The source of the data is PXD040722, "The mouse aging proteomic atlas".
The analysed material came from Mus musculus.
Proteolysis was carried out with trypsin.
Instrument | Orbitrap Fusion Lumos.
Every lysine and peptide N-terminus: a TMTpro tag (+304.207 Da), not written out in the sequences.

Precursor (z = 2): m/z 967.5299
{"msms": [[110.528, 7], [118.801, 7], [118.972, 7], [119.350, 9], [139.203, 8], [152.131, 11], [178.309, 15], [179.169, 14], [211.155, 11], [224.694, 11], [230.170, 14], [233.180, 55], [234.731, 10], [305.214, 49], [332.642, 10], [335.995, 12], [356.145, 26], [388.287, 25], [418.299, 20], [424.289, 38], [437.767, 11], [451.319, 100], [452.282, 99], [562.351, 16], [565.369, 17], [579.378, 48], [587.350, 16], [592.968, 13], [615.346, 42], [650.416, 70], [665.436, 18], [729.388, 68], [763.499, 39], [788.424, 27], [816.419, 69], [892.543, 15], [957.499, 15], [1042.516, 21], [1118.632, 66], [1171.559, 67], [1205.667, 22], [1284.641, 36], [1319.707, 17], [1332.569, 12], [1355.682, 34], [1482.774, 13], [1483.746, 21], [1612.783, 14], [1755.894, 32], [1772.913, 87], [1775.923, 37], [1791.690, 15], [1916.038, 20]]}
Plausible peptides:
1. FYNSPEELAQK | 0.99
Mods: only the fixed ones
Molecular formula: C76[13C]14H138N16[15N]4O26
Error: +0.5 ppm
Residues whose order the peaks leave open: P5-E6
Assigned peaks: 305.214 = whole tag, 356.145 = int. PEE, 424.289 = a1, 437.767 = y5-18^2, 451.319 = y1, 452.282 = b1, 562.351 = y2-17, 579.378 = y2, 587.350 = a2, 615.346 = b2, 650.416 = y3, 729.388 = b3, 763.499 = y4, 788.424 = a4, 816.419 = b4, 892.543 = y5, 1042.516 = b6, 1118.632 = y7, 1171.559 = b7, 1205.667 = y8, 1284.641 = b8, 1319.707 = y9, 1355.682 = b9, 1482.774 = y10, 1483.746 = b10